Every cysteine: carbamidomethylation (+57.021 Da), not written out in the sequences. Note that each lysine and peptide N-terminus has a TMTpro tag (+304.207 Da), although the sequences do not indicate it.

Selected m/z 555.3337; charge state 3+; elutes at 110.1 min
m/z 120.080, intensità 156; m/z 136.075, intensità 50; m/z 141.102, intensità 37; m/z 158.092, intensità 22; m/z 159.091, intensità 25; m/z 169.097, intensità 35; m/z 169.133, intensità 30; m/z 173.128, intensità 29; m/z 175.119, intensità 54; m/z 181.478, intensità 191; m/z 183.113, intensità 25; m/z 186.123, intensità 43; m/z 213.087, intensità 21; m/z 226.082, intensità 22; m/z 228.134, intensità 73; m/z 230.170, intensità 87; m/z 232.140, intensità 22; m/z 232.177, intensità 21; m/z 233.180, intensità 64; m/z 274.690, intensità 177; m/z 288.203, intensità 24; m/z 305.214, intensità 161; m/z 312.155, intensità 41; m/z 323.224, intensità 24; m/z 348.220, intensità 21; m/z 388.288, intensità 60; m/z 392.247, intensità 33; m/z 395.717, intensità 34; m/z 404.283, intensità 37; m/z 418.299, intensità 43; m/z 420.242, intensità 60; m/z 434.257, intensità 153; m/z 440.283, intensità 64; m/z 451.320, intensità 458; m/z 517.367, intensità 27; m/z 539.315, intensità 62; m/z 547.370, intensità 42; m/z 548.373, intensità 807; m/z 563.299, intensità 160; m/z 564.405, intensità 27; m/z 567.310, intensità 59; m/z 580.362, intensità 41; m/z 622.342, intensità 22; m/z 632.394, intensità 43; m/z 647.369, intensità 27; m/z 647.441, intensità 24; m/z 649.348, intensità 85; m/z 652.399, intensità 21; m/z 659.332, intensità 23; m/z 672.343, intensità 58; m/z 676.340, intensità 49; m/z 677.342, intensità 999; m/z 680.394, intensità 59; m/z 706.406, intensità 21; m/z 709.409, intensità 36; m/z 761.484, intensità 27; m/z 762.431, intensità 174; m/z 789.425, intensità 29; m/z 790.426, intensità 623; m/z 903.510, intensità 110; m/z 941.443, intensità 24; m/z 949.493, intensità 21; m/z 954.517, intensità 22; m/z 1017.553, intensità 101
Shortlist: {"EENLLNVPK": 0.99}
Chemical formula: C62[13C]14H128N14[15N]4O22; Error: -0.5 ppm; Intensity explained: 67%; Cleavages seen: 8 of 8; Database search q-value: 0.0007; Neutral mass: 1662.979 Da; Residues whose order the peaks leave open: none
Ions assigned: {"b3": 677.342, "y2": 548.373, "b4": 790.426, "y1": 451.320, "y2++": 274.690, "a4": 762.431, "whole tag": 305.214, "b2": 563.299, "b1": 434.257, "b5": 903.510, "b6": 1017.553, "a3": 649.348, "internal-NL": 228.134, "y4": 761.484, "y3": 647.441, "b3-H2O": 659.332}

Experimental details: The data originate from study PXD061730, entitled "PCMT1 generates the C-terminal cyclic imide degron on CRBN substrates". Organisms in this study: Homo sapiens and Mus musculus. Recorded for this sample: run type: fraction series; material: hippocampus; tmt channels: wild type and Crbn knockout mice (4 each); fraction: 4. The peptides result from digestion with trypsin. These are HCD spectra acquired on Orbitrap Eclipse.